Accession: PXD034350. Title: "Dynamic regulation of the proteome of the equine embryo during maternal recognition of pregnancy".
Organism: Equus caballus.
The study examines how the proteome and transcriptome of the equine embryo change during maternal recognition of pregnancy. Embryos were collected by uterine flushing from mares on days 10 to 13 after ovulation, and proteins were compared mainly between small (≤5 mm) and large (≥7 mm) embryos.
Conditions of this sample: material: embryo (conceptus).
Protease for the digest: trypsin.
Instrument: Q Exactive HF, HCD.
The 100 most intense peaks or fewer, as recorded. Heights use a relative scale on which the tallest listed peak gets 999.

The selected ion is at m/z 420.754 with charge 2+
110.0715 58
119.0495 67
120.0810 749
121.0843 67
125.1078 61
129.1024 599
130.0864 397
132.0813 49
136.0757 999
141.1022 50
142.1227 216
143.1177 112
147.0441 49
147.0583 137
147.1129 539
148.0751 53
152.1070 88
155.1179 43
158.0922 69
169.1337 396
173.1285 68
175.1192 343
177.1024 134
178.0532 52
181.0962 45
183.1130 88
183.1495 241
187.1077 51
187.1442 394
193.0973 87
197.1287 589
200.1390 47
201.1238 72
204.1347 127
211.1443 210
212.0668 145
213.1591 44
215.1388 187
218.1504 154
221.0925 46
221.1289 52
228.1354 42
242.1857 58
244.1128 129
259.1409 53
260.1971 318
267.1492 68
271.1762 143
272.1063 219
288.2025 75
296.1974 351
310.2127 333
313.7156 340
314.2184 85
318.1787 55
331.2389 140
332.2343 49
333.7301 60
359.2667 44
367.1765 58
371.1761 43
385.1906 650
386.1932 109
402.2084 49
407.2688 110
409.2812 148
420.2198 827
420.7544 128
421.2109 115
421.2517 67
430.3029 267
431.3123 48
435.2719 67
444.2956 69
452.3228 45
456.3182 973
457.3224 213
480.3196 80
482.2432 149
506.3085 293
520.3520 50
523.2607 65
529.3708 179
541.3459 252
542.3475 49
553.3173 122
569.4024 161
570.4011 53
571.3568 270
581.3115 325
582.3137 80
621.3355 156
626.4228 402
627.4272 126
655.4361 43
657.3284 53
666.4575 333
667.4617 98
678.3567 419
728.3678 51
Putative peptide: (carb)-MPIPVIK - strong, 85%
Modified residues: carbamylation on the N-terminus | Chemical formula: C39H69N9O9S | Intensity explained: 35% | Bonds covered: 6 of 6 | Residues whose order the peaks leave open: none
Matched peaks: 129.10 -> y1-H2O | 130.09 -> y1-NH3 | 147.06 -> a1 | 147.11 -> y1 | 242.19 -> y2-H2O | 244.11 -> a2 | 260.20 -> y2 | 272.11 -> b2 | 310.21 -> internal-IPV | 333.73 -> y6(2+) | 359.27 -> y3 | 367.18 -> b3-H2O | 385.19 -> b3 | 386.19 -> b3 iso1 | 407.27 -> internal-PIPV | 420.75 -> precursor(2+) | 456.32 -> y4 | 457.32 -> y4 iso1 | 482.24 -> b4 | 520.35 -> internal-PIPVI | 553.32 -> a5 | 569.40 -> y5 | 570.40 -> y5 iso1 | 581.31 -> b5 | 582.31 -> b5 iso1 | 666.46 -> y6 | 667.46 -> y6 iso1